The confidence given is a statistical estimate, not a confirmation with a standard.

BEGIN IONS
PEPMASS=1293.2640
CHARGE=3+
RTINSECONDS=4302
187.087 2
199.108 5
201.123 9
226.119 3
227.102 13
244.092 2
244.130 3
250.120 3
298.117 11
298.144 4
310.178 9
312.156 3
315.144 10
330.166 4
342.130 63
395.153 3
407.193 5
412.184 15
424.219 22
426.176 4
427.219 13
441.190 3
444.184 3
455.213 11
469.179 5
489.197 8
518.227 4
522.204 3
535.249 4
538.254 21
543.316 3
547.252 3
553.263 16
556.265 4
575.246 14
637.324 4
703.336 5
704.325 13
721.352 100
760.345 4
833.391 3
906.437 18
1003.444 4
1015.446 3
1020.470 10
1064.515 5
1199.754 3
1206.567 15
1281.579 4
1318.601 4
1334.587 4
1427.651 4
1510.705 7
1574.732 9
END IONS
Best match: DKVSLTC(cam)M(ox)ITDFFPEDITVEWQWNGQPAENYK
Confidence: strong
Other contenders: none
Chemical formula: C174H253N41O56S2
Monoisotopic mass: 3876.7651 Da
Precursor error: +1.3 ppm
Matched intensity: 77%
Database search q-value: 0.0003
Observed mass: 3876.770 Da
Stretches of unproven order: D1-K2, V3-L5, T6-I9, T10-F12, P14-Q22, G25-Q26, P27-A28, Y31-K32
Peak labels: 201.123 internal SL | 226.119 b2-H2O | 227.102 b2-NH3 | 244.092 internal EN | 244.130 b2 | 310.178 y2 | 312.156 internal ITD-H2O | 315.144 internal WQ | 330.166 internal ITD | 342.130 internal PED | 407.193 y3-NH3 | 412.184 internal PAEN | 424.219 y3 | 455.213 internal PEDI | 489.197 internal FPED | 522.204 internal LTC(cam)M(ox) | 535.249 y4-H2O | 543.316 b5 | 553.263 y4 | 556.265 internal PEDIT | 575.246 internal PAENY | 703.336 y6-H2O | 704.325 y6-NH3 | 721.352 y6 | 906.437 y8 | 1003.444 y9-NH3 | 1020.470 y9 | 1064.515 b9 | 1206.567 y10 | 1427.651 b12 | 1574.732 b13

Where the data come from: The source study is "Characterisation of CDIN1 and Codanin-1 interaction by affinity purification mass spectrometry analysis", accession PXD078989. Sample species: Homo sapiens. The study asks which proteins interact with endogenous CDIN1, a protein mutated in congenital dyserythropoietic anaemia type I, in an erythroid cell line. It also characterises the CDIN1–Codanin-1 complex as an RNA nuclease. Affinity purification mass spectrometry used HUDEP-2 cells with endogenously 3xFLAG-tagged CDIN1, compared against untagged wild-type cells. Experimental condition: strain: HUDEP-2. Proteolysis was carried out with trypsin. Fragmentation was carried out by HCD, with Q Exactive as the instrument.